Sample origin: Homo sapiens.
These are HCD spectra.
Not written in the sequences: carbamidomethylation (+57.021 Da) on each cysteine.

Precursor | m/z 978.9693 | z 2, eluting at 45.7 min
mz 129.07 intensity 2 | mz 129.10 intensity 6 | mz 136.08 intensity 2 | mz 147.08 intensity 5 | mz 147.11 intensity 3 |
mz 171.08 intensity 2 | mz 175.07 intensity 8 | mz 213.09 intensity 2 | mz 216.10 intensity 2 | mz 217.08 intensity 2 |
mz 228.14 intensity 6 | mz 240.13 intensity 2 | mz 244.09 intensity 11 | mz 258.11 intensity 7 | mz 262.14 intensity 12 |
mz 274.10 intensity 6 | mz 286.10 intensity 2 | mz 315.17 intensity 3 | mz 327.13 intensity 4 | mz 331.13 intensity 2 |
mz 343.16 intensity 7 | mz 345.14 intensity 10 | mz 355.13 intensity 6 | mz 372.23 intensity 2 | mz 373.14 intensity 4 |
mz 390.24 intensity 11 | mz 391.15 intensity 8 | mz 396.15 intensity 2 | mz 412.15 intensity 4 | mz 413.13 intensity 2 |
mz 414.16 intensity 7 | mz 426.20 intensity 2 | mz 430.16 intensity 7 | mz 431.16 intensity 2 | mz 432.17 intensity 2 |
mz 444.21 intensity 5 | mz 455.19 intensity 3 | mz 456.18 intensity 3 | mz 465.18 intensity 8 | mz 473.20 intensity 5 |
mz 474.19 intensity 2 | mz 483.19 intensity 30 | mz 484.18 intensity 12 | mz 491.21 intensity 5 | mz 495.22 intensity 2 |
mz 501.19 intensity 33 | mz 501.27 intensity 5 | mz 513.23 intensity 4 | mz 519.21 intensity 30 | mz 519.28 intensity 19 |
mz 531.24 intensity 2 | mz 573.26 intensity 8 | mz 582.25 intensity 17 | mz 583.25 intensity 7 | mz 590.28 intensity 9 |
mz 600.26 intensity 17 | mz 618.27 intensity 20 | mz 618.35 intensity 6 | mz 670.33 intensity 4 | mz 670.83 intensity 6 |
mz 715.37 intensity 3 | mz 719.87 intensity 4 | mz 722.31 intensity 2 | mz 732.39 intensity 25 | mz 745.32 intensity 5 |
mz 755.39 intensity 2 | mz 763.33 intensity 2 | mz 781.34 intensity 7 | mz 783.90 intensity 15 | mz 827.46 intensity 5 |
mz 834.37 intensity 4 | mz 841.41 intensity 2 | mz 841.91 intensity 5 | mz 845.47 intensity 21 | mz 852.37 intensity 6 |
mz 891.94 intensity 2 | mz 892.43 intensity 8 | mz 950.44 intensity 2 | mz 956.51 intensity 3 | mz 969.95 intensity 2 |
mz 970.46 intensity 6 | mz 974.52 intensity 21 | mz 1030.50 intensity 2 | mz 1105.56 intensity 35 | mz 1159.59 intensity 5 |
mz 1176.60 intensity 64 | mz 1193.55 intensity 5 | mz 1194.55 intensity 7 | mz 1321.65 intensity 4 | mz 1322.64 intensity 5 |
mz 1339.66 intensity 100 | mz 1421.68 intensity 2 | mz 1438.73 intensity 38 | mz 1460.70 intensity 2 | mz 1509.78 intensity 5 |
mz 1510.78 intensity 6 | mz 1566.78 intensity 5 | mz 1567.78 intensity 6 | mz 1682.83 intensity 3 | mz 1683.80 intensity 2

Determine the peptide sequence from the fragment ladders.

The precursor ion (m/z 978.9693, charge 2+) has a neutral mass of 1955.924 Da.

Beginning at water plus a proton (19.018), read the y ions from the C-terminus:
y1 147.11: +128.09 = K
y2 262.14: +115.03 = D
y3 390.24: +128.10 = K
y4 519.28: +129.04 = E
y5 618.35: +99.07 = V
y6 732.39: +114.04 = N
y7 845.47: +113.08 = L/I
y8 974.52: +129.05 = E
y9 1105.56: +131.04 = M
y10 1176.60: +71.04 = A
y11 1339.66: +163.06 = Y
y12 1438.73: +99.07 = V
y13 1509.78: +71.05 = A
The gap from the last y ion to the whole peptide (MH+) is 447.15, which corresponds to a gap, left open

b ladder, read from the N-terminal end, beginning with a proton (1.007):
b2 175.07: +174.06 = a gap consistent with S + S
b4 391.15: +216.08 = a mass that would fit D + T, or E + S
b 519.21: +128.06 = a mass that would fit Q, or A + G
b 618.27: +99.06 = V
b 781.34: +163.07 = Y
b 852.37: +71.03 = A

Joining the ladders at b 391.15 and y 1509.78: 57.01 = G

The steps fix [gap 174.06][gap 216.08]GAVYAMELNVEKDK, where a mass stands for residues that they leave open. L is written for L/I.

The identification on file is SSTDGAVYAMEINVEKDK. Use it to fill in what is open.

174.06: SS, 174.064 by calculation
216.08: TD, 216.075 by calculation
Calculated mass 1955.915 Da; observed 1955.924 Da.

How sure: confident, 99%
Annotation: y11 = 1339.66, y10 = 1176.60, y12 = 1438.73, y9 = 1105.56, b6-H2O = 501.19, b6 = 519.21, y6 = 732.39, y7 = 845.47, y8 = 974.52, b7 = 618.27, y4 = 519.28, b7-H2O = 600.26, y14++ = 783.90, y2 = 262.14, y3 = 390.24, internal DGA = 244.09, internal TDGA = 345.14, a7 = 590.28, b2 = 175.07, b4 = 391.15, b3-H2O = 258.11, b8 = 781.34, internal NVE = 343.16, b5-H2O = 430.16, precursor-NH3++ = 970.46, b9 = 852.37, y14 13C = 1567.78, y1-H2O = 129.10, y13 13C = 1510.78, y11++ 13C = 670.83, internal TDG = 274.10, y5 = 618.35, internal IN = 228.14, y13 = 1509.78, y14 = 1566.78, a6 = 491.21, y7-H2O = 827.46, y11-NH3 = 1322.64, y4-H2O = 501.27, a2 = 147.08, y12++ = 719.87, b4-H2O = 373.14, y11-H2O = 1321.65, y11++ = 670.33, b9-H2O = 834.37, y6-NH3 = 715.37, y1 = 147.11, y8-H2O = 956.51, b8-H2O = 763.33, y16++ = 891.94, y3-H2O = 372.23, internal TD = 217.08, y13++ = 755.39, y15++ = 841.41, imm. Y = 136.08, precursor-H2O++ = 969.95, internal GA = 129.07